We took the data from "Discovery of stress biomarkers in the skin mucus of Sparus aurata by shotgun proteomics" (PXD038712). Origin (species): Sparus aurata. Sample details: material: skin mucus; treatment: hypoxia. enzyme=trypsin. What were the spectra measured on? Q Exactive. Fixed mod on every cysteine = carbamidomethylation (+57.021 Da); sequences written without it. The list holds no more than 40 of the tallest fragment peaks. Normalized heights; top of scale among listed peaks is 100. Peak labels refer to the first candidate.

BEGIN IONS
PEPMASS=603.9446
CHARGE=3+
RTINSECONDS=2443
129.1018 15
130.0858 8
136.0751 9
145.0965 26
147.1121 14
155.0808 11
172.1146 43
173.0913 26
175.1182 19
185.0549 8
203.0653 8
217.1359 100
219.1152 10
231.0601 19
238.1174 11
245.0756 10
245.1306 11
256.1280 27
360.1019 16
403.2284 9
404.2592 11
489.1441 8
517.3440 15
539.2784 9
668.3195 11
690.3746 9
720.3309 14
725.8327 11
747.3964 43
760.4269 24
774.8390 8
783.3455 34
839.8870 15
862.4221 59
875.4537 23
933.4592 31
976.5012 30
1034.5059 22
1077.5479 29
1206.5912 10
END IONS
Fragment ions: 147.11 y1 +K, 404.26 y3 +RT, 517.34 y4 +L, 760.43 y6 +NE, 875.45 y7 +D, 976.50 y8 +T, 1077.55 y9 +T, 539.28 y9²⁺, 1206.59 y10 +E, 668.32 y11²⁺ +E, 725.83 y12²⁺ +D, 783.35 y13²⁺ +D, 839.89 y14²⁺ +L, 245.13 b2 +ML, 129.10 y1-H2O, 130.09 y1-NH3, 774.84 y13-NH3²⁺, 217.14 a2, 203.07 int DD-CO, 231.06 int DD, 245.08 int DE, 360.10 int DDE, 489.14 int DDEE
Matches: {"MLDDEETTDNELRTK": 0.99}
Mods: none
Chemical formula: C72H120N20O32S
Precursor mass error: +1.2 ppm
Matched intensity: 54%
Bonds covered: 12 of 14
From protein: Programmed cell death 6-interacting protein (pdcd6ip, A0A671U1Q6)
Location: 456-470
Organism: Sparus aurata
Observed mass: 1808.812 Da
Order not fixed by the main ion series: N10-E11, R13-T14
Likely co-fragmented peptide: ATTADGSSILDR, charge 2, m/z 603.80; its peaks: 173.09 b2, 175.12 y1, 403.23 y3, 690.37 y6, 747.40 y7, 862.42 y8, 933.46 y9, 1034.51 y10